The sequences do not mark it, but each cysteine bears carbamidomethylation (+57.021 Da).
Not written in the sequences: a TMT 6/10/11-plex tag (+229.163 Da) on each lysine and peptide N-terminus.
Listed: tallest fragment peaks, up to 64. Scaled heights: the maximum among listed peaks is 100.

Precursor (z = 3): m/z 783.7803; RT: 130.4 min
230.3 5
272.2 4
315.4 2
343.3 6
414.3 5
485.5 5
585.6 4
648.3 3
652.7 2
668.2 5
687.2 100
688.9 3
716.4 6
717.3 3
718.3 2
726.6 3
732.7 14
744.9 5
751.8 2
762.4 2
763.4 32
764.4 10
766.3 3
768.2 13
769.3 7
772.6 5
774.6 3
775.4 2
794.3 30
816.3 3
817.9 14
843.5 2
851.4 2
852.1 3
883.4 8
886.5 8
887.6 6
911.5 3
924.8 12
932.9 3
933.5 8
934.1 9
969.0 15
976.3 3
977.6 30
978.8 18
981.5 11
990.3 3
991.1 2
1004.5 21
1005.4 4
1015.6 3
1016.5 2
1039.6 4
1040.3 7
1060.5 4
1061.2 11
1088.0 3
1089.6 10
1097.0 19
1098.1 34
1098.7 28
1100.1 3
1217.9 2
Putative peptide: LAAYDVDKEAVMTLVPR, high, 99%
Modified residues: only the fixed ones; Chemical formula: C100[13C]8H179N23[15N]2O30S; Calculated monoisotopic mass: 2348.3179 Da; Mass error: +0.5 ppm; Matched intensity: 62%; Bond coverage: 13 of 16; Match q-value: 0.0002; Protein match: ATP-dependent rRNA helicase RRP3 (PAPYR_2533, A0ABQ8URX5); Location: 461-477; Residues the ladder does not order: V6-D7, T13-L14, P16-R17
Fragment assignments:
mz,ion
687.2,y10 2+
763.4,b5
794.3,y12 2+
977.6,b7
1004.5,y16 2+
978.8,b7 iso1
969.0,y15 2+
732.7,b9 2+
817.9,b11 2+
768.2,b10 2+
981.5,b14-H2O 2+ or b14-NH3 2+
764.4,b5 iso1
886.5,y8
883.4,b12 2+
716.4,y6
343.3,b1
887.6,y8 iso1
485.5,b3
414.3,b2
272.2,y2
1039.6,b15 2+
717.3,y6 iso1
1015.6,y9
990.3,b14 2+
648.3,b4
315.4,a1
851.4,y13 2+
1016.5,y9 iso1

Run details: This sample is of Paratrimastix pyriformis origin. Recorded for this sample: material: cells; tmt channels: differential centrifugation subcellular fractions (LOPIT). The digesting enzyme was trypsin. Measured on Orbitrap Fusion (CID). MS2 resolution: low (0.5 m/z tolerance).